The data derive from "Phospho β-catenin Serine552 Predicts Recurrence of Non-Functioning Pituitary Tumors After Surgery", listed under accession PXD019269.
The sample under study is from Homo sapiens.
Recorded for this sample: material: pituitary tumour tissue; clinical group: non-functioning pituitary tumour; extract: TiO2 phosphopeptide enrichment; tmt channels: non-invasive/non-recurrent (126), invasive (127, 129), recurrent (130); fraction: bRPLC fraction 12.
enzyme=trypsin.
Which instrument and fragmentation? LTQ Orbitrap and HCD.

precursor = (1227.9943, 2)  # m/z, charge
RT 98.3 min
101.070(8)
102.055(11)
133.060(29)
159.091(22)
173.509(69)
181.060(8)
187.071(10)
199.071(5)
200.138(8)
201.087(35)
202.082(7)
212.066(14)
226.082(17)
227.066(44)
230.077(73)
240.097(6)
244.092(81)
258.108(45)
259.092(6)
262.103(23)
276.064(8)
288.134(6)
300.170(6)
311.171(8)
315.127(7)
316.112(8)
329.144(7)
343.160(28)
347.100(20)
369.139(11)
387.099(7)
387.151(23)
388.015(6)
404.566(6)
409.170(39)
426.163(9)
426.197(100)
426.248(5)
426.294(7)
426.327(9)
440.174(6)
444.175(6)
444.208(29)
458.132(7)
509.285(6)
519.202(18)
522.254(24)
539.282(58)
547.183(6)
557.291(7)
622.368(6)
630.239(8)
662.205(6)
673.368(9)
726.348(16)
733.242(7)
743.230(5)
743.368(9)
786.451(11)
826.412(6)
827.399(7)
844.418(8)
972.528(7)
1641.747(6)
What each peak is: y1 +N at 133.06; y2 +E at 262.10; y5 +EGA at 519.20; b2 +DN at 230.08; b3 +L at 343.16; b4 +T at 444.21; b5 +L at 557.29; b6 +W at 743.37; b7 +T at 844.42; y2-18 at 244.09; y3-18 at 315.13; y3-17 at 316.11; b2-18 at 212.07; b4-18 at 426.20; b5-18 at 539.28; b6-17 at 726.35; b7-18 at 826.41; b7-17 at 827.40; a2 at 202.08; int. GE at 187.07; int. AE at 201.09; int. AGE-18 at 240.10; int. AGE at 258.11; int. EE at 259.09; int. C(+57.02)D at 276.06; int. WT at 288.13; int. LW at 300.17; int. AAEG at 329.14; int. C(+57.02)DA at 347.10; int. AGEE at 387.15; imm. E at 102.06; imm. W at 159.09
Possible sequences:
  DNLTLWTSDSAGEEC(+57.02)DAAEGAEN, high
Modifications: carbamidomethylation on C15
Monoisotopic mass: 2453.9765 Da
Precursor error: -1.0 ppm
From protein: 14-3-3 protein theta (YWHAQ, P27348)
Residues: 223-245
Species: Homo sapiens
Measured neutral mass: 2453.974 Da